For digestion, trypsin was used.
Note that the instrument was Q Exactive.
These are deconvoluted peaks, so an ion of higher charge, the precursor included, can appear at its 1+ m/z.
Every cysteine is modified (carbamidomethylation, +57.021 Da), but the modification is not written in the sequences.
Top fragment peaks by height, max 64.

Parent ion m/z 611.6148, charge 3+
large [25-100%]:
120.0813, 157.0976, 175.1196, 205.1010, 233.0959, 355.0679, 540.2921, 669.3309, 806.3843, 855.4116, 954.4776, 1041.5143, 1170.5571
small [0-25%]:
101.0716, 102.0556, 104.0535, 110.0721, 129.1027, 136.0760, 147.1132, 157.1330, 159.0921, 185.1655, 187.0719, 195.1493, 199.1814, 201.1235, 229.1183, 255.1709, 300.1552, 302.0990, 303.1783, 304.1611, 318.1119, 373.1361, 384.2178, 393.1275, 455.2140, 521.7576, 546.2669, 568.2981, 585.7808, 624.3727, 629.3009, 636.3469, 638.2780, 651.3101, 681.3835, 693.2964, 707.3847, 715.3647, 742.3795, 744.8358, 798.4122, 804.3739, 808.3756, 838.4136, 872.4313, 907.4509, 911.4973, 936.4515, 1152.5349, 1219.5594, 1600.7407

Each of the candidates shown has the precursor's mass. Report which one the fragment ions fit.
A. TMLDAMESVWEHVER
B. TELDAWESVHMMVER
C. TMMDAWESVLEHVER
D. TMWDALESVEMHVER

The answer is A.

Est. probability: 99%
Explained peaks:
102.0556  immonium E
104.0535  immonium M
110.0721  immonium H
159.0921  immonium W
175.1196  y1
187.0719  internal-DA
201.1235  internal-LD-CO
205.1010  a2
229.1183  internal-LD
233.0959  b2
300.1552  internal-LDA
304.1611  y2
318.1119  internal-DAM
540.2921  y4
585.7808  y9^2
651.3101  y10^2
669.3309  y5
855.4116  y6
954.4776  y7
1041.5143  y8
1152.5349  y9-H2O
1170.5571  y9
1600.7407  y13